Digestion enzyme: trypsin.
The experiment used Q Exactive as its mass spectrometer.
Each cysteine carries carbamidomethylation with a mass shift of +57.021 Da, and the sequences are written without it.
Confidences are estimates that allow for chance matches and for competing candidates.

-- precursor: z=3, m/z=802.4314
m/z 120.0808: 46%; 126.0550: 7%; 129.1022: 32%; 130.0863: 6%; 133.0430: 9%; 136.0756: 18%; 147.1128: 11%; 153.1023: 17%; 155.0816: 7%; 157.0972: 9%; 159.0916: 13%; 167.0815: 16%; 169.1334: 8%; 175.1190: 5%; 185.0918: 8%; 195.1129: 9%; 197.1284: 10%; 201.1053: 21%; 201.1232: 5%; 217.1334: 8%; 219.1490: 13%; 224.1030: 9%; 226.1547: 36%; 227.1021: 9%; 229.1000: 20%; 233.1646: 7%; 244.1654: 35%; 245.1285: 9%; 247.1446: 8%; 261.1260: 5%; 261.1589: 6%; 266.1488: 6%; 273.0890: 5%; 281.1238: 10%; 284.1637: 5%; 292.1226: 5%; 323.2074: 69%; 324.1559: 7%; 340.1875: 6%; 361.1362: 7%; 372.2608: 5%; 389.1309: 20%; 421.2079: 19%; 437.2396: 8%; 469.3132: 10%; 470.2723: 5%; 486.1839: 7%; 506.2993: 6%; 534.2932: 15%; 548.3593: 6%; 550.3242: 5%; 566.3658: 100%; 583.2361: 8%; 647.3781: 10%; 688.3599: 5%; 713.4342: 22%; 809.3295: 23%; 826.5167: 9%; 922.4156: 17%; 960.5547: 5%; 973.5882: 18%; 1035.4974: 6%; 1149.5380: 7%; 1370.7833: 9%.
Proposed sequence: PMCPPPELLGGPSVFIFPPKPK
How sure: high, 99%
Other candidates: none
PTMs: only the fixed ones | Formula: C115H177N25O27S2 | Calculated mass: 2404.2687 Da | Precursor error: +1.5 ppm | Cleavages seen: 16 of 21
Ion assignments: [(120.0808, "imm(F)"), (129.1022, "y1-H2O+"), (130.0863, "y1-NH3+"), (133.0430, "imm(C(cam))"), (147.1128, "y1+"), (155.0816, "int. GP"), (157.0972, "int. PS-CO"), (167.0815, "int. PS-H2O"), (185.0918, "int. PS"), (195.1129, "int. PP"), (201.1053, "a2+"), (217.1334, "int. FP-CO"), (219.1490, "int. VF-CO"), (226.1547, "y2-H2O+"), (227.1021, "int. PE"), (229.1000, "b2+"), (233.1646, "int. FI-CO"), (244.1654, "y2+"), (245.1285, "int. FP"), (247.1446, "int. VF"), (261.1589, "int. FI"), (323.2074, "int. PPK"), (324.1559, "int. PPE"), (340.1875, "int. PEL"), (361.1362, "a3+"), (372.2608, "y3+"), (389.1309, "b3+"), (421.2079, "int. PPPE"), (437.2396, "int. PPEL"), (469.3132, "y4+"), (470.2723, "int. FPPK"), (486.1839, "b4+"), (534.2932, "int. PPPEL"), (550.3242, "int. PPELL"), (566.3658, "y5+"), (583.2361, "b5+"), (647.3781, "int. PPPELL"), (713.4342, "y6+"), (809.3295, "b7+"), (826.5167, "y7+"), (922.4156, "b8+"), (960.5547, "y18++"), (973.5882, "y8+"), (1035.4974, "b9+"), (1149.5380, "b11+"), (1370.7833, "y13+")]